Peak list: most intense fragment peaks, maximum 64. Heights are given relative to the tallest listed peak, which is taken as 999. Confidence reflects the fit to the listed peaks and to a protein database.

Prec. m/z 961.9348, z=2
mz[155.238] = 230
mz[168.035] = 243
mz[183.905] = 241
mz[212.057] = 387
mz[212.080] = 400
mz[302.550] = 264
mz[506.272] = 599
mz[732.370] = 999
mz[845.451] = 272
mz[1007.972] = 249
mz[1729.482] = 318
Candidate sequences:
- TSSEEASQEELPEPAYR [60%]
Observed mass: 1921.855 Da
Annotation: 506.272 y(4); 732.370 y(6); 845.451 y(7)

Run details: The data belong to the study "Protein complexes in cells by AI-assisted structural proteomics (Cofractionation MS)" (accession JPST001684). The sample was taken from Bacillus subtilis subsp. subtilis str. 168. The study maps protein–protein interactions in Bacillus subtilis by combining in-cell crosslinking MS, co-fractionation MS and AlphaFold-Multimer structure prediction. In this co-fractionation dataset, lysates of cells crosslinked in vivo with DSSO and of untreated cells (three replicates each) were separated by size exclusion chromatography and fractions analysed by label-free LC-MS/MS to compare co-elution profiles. Protein digestion was performed with trypsin. The mass spectrometer used for acquisition was Q Exactive.